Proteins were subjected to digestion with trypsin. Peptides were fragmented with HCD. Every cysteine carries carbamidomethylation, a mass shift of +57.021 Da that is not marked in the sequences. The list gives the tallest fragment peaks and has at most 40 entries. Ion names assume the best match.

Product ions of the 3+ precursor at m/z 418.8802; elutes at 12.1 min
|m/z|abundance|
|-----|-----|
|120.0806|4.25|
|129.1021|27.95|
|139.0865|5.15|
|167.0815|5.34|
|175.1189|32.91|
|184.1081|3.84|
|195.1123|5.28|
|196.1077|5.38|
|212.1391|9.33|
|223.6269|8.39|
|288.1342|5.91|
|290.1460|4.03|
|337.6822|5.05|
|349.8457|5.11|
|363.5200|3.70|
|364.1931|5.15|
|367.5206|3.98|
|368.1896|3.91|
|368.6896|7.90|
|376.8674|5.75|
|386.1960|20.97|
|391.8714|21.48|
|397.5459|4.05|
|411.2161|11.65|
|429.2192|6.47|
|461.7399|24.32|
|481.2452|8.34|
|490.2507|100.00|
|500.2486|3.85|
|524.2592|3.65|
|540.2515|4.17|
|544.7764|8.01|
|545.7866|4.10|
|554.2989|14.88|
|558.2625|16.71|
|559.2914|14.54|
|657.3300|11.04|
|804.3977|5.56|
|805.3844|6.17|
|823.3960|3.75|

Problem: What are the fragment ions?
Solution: 175.1189: y1 +R, 290.1460: y2 +D, 223.6269: y3++ +R, 337.6822: y5++ +VE, 411.2161: y6++ +F, 461.7399: y7++ +T, 490.2507: y8++ +G, 554.2989: y9++ +K, 167.0815: b3++ +M[+15.9949]KG, 429.2192: y3-NH3, 558.2625: y4-NH3, 657.3300: y5-NH3, 804.3977: y6-NH3, 481.2452: y8-H2O++, 545.7866: y9-NH3++, 212.1391: b2-CH4SO, 397.5459: parent-CH4SO+++, 500.2486: int(VERD), 120.0806: Imm-F

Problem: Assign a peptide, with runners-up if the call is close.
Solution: M[+15.9949]KGTFVERDR, probability 99%